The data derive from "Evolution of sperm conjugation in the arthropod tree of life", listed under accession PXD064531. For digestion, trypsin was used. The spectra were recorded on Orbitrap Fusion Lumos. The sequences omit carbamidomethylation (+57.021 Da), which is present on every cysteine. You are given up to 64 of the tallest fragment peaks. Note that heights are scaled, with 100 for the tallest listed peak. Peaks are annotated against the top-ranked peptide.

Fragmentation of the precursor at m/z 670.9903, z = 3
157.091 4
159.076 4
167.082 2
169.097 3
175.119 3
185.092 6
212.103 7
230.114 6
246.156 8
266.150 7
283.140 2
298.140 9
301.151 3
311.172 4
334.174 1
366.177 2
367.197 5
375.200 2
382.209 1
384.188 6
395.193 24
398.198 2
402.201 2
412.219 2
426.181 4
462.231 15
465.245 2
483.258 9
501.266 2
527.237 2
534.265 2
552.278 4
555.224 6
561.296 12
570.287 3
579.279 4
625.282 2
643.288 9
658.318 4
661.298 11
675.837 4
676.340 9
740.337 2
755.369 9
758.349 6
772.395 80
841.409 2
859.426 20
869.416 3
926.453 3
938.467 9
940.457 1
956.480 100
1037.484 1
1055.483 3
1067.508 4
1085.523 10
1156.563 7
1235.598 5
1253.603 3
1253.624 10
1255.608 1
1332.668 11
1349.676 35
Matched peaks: 175.119 y1 +R | 246.156 y2 +A | 375.200 y3 +E | 462.231 y4 +S | 561.296 y5 +V | 772.395 y7 +PN | 859.426 y8 +S | 956.480 y9 +P | 1085.523 y10 +E | 1156.563 y11 +A | 1253.603 y12 +P | 675.837 y13++ +P | 159.076 b2 +TG | 230.114 b3 +A | 301.151 b4 +A | 402.201 b5 +T | 501.266 b6 +V | 661.298 b7 +C | 758.349 b8 +P | 1055.483 b11 +PAE | 658.318 y6-NH3 | 755.369 y7-NH3 | 841.409 y8-H2O | 938.467 y9-H2O | 1067.508 y10-H2O | 534.265 y10-H2O++ | 1235.598 y12-H2O | 212.103 b3-H2O | 283.140 b4-H2O | 384.188 b5-H2O | 483.258 b6-H2O | 643.288 b7-H2O | 740.337 b8-H2O | 167.082 internal PS-H2O | 169.097 internal PA | 185.092 internal PS | 266.150 internal PPA | 298.140 internal PAE | 311.172 internal PNV | 395.193 internal PPAE | 426.181 internal CPPA | 579.279 internal PPAEPS
Hits:
#1 TGAATVCPPAEPSPNVSEAR (0.99)
PTMs: only the fixed ones
Elemental formula: C83H135N25O31S
Precursor mass error: +0.7 ppm
Intensity explained: 80%
Cleavages seen: 17 of 19
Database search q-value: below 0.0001
Stretches of unproven order: T1-G2, P14-N15